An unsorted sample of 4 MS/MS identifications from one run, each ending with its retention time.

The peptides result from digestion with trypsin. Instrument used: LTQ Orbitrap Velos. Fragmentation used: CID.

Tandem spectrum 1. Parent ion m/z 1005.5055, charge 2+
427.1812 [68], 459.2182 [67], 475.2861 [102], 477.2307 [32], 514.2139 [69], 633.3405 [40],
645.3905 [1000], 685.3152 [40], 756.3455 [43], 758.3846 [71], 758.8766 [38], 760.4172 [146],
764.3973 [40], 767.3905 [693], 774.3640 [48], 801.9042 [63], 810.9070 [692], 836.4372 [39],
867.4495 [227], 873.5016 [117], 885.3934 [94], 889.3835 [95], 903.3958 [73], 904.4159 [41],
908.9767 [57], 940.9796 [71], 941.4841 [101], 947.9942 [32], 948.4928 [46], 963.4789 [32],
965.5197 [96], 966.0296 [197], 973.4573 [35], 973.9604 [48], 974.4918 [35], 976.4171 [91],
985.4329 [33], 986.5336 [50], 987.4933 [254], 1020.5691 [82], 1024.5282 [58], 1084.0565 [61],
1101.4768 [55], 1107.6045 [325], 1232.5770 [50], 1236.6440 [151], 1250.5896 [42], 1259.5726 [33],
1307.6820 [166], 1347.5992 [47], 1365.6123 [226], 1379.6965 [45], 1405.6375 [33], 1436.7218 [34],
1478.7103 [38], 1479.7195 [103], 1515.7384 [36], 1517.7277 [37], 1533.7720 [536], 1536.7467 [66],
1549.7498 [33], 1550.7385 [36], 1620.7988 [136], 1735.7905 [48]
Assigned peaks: 475.29: y4; 645.39: y6 +GL; 760.42: y7 +D; 873.50: y8 +L; 1020.57: y9 +F; 1107.60: y10 +S; 1236.64: y11 +Q(deam); 1307.68: y12 +A; 1436.72: y13 +E; 1533.77: y14 +P; 767.39: y14++; 1620.80: y15 +S; 810.91: y15++; 867.45: y16++ +I; 940.98: y17++ +F; 477.23: b4; 774.36: b7 +PEA; 1250.59: b11; 1365.61: b12 +D; 1735.79: b16; 758.38: y14-H2O++; 758.88: y14-NH3++; 801.90: y15-H2O++; 459.22: b4-H2O; 685.32: b6-H2O; 885.39: b8-H2O; 1232.58: b11-H2O; 1347.60: b12-H2O; 427.18: PEAQ(deam) internal; 514.21: PEAQ(deam)S internal; 941.48: y17++ iso1
Candidate: EFISPEAQ(deam)SFLDGLAEKK
P(correct): 99%
tR = 88.2 min

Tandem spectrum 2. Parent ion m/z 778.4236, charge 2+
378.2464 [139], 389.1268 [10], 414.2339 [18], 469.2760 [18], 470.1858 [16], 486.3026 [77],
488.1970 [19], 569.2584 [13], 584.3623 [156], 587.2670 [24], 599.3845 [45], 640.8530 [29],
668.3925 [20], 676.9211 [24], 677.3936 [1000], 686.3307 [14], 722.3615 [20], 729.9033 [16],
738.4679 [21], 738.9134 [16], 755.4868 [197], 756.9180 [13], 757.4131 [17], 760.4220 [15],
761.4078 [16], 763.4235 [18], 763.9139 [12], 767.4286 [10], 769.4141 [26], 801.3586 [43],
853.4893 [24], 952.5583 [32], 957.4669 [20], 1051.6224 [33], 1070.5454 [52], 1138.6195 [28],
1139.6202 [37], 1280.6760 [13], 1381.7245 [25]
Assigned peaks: 486.30: y4; 599.38: y5 +I; 755.49: y6 +R; 584.36: y10++; 677.39: y12++ +GQ(deam); 389.13: b4; 488.20: b5 +V; 587.27: b6 +V; 686.33: b7 +V; 801.36: b8 +D; 957.47: b9 +R; 1070.55: b10 +I; 1280.68: b12 +PL; 1381.72: b13 +T; 469.28: y4-NH3; 738.47: y6-NH3; 853.49: y7-NH3; 952.56: y8-NH3; 1051.62: y9-NH3; 668.39: y12-H2O++; 470.19: b5-H2O; 569.26: b6-H2O; 769.41: precursor-H2O++
Candidate: SDGQ(deam)VVVDRIPLTR
P(correct): 98%
tR = 59.7 min

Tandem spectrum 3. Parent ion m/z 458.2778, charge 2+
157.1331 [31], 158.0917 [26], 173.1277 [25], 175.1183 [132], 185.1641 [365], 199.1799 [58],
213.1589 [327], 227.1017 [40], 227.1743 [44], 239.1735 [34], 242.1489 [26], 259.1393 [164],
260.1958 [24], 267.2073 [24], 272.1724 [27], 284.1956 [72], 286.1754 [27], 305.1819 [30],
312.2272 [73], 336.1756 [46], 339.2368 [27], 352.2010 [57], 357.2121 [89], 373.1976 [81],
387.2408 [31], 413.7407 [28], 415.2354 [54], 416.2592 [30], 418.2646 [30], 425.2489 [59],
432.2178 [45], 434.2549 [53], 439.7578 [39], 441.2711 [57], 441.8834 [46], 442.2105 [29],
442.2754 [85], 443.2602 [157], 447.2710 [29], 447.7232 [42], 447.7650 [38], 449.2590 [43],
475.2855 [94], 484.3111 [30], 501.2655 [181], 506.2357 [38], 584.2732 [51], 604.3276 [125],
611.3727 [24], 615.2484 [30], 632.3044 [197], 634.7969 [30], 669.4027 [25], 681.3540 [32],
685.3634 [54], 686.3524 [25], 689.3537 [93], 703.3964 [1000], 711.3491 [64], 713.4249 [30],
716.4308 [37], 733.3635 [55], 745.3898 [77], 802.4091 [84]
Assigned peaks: 305.18: y3 +TGK; 418.26: y4 +I; 475.29: y5 +G; 604.33: y6 +Q(deam); 703.40: y7 +V; 352.20: y7++; 213.16: b2 +VI; 312.23: b3 +V; 441.27: b4 +Q(deam); 611.37: b6 +GI; 185.16: a2
Candidate: VIVQ(deam)GITGK
P(correct): 98%
tR = 47.6 min

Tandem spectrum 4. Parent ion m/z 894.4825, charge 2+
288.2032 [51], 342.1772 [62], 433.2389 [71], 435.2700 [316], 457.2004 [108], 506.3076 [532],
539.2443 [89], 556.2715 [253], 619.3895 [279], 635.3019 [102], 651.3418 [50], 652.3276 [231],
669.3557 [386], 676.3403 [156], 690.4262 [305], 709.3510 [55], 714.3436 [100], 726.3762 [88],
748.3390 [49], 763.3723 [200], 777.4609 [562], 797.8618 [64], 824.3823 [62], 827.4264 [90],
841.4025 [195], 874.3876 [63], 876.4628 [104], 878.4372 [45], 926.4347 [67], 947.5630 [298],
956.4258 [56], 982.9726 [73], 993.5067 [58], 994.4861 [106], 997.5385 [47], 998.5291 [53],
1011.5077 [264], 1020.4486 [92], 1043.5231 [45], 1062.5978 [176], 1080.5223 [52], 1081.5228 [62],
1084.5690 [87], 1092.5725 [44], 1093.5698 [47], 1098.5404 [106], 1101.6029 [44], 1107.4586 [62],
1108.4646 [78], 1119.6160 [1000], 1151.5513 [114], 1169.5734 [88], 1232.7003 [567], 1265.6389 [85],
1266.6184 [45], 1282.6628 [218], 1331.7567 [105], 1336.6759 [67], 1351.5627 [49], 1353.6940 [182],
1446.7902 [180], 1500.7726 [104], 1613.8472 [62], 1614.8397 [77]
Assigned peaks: 288.20: y2 +LR; 435.27: y3 +F; 506.31: y4 +A; 619.39: y5 +L; 690.43: y6 +A; 777.46: y7 +S; 947.56: y9 +GL; 1062.60: y10 +D; 1119.62: y11 +G; 1232.70: y12 +L; 1331.76: y13 +V; 1446.79: y14 +N(deam); 342.18: b3 +NNL; 457.20: b4 +N(deam); 556.27: b5 +V; 669.36: b6 +L; 726.38: b7 +G; 841.40: b8 +D; 1011.51: b10 +GL; 1098.54: b11 +S; 1169.57: b12 +A; 1282.66: b13 +L; 1353.69: b14 +A; 1500.77: b15 +F; 1613.85: b16 +L; 1101.60: y11-H2O; 539.24: b5-NH3; 651.34: b6-H2O; 652.33: b6-NH3; 709.35: b7-NH3; 824.38: b8-NH3; 993.51: b10-H2O; 994.49: b10-NH3; 1080.52: b11-H2O; 1081.52: b11-NH3; 1151.55: b12-H2O; 1265.64: b13-NH3; 1336.68: b14-NH3; 1614.84: b16 iso1
Candidate: NNLN(deam)VLGDGLSALAFLR
P(correct): 98%
tR = 110.1 min